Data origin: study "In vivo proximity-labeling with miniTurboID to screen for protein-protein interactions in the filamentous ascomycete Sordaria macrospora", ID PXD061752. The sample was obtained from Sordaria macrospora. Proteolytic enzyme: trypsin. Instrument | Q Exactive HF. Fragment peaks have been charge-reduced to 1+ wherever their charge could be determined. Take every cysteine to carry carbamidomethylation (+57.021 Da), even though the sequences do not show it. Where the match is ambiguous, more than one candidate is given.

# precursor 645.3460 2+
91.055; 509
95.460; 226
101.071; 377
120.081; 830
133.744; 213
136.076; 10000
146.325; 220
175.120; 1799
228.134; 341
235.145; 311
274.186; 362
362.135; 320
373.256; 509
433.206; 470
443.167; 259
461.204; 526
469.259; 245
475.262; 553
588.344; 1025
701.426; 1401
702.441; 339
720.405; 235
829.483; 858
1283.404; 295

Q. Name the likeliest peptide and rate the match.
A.
1. [-17.0265]-QSYVQLLNSVR: 99%

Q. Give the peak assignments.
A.
m/z 136.076: immonium Y
m/z 175.120: y1
m/z 701.426: y6
m/z 588.344: y5
m/z 829.483: y7
m/z 475.262: y4
m/z 461.204: b4
m/z 433.206: a4
m/z 101.071: immonium Q
m/z 274.186: y2
m/z 228.134: VQ internal
m/z 362.135: b3

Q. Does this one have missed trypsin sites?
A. No, none.

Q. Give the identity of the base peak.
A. m/z 136.076 = immonium Y; the immonium ion of tyrosine.

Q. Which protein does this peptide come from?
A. Peptidase C14 caspase domain-containing protein (SMACR_00281, A0A8S9A945), residues 426 to 436.